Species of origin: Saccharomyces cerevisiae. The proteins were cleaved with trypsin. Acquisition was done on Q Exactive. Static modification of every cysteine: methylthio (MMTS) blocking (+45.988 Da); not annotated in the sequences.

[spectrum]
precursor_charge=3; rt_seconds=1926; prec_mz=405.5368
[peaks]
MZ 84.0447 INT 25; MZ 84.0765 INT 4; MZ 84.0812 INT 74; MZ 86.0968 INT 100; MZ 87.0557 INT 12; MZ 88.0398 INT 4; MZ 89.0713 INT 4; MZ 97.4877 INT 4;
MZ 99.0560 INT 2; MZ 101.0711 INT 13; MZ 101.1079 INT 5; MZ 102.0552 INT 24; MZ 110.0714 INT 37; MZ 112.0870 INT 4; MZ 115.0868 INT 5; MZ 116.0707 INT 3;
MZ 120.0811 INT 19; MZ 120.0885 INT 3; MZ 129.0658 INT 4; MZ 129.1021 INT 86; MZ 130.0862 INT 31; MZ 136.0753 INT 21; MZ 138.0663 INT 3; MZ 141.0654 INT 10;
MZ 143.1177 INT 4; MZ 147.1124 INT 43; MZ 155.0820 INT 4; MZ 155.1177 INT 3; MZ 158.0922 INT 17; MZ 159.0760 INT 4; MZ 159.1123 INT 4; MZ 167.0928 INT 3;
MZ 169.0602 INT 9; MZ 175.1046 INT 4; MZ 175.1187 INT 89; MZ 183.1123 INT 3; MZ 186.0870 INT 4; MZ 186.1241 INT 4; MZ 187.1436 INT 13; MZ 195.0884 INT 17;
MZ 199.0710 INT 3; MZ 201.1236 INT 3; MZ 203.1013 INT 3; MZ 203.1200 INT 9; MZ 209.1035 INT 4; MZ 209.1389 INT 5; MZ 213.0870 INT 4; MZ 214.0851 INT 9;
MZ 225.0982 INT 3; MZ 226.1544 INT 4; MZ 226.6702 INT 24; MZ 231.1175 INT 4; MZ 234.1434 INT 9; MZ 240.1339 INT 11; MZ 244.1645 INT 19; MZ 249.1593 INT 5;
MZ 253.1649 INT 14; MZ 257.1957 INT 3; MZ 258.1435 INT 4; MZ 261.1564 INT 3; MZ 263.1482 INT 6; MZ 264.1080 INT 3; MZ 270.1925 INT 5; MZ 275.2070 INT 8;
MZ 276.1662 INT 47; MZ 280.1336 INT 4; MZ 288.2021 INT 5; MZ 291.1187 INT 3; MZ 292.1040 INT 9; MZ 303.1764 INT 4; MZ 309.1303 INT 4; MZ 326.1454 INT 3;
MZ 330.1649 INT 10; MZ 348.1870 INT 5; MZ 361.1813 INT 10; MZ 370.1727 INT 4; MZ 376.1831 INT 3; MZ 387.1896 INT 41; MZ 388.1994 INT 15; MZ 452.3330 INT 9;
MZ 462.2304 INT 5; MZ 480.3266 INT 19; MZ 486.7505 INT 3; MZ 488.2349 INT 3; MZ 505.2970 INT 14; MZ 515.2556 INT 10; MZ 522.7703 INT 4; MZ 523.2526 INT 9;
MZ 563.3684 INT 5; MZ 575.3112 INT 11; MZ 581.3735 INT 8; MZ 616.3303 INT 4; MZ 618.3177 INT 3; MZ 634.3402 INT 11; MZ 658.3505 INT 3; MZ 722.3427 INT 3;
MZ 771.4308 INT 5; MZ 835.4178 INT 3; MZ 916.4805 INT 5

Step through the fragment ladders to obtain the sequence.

Precursor m/z = 405.5368, charge = 3+, neutral mass = 1213.589 Da.

y series (read from the C-terminus; start 19.018, water plus a proton):
y1 147.1124: +128.0946 = K
y2 234.1434: +87.0310 = S
y3 348.1870: +114.0436 = N
y4 462.2304: +114.0434 = N
y5 575.3112: +113.0808 = L/I
y6 722.3427: +147.0315 = M(+15.99)
y7 835.4178: +113.0751 = L/I
How far from the last y ion to MH+? 379.18 = a gap, left open

Result: <379.18>LM(ox)LNNSK, incomplete where a mass is shown. Read L as L or I.

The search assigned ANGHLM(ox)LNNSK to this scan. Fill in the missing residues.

379.18: ANGH, 379.160 by calculation
Its calculated mass is 1213.587 Da, and the precursor gives 1213.589.

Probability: 99%
Ions assigned: 84.08 -> imm(K-NH3), 86.10 -> imm(L/I), 87.06 -> imm(N), 101.11 -> imm(K), 110.07 -> imm(H), 129.10 -> y1-H2O+, 130.09 -> y1-NH3+, 147.11 -> y1+, 158.09 -> a2+, 169.06 -> b2-NH3+, 186.09 -> b2+, 225.10 -> b3-H2O+, 234.14 -> y2+, 309.13 -> internal NGH, 348.19 -> y3+, 462.23 -> y4+, 486.75 -> y8++, 515.26 -> y9++, 575.31 -> y5+, 658.35 -> y6-CH4SO+, 722.34 -> y6+, 771.43 -> y7-CH4SO+, 835.42 -> y7+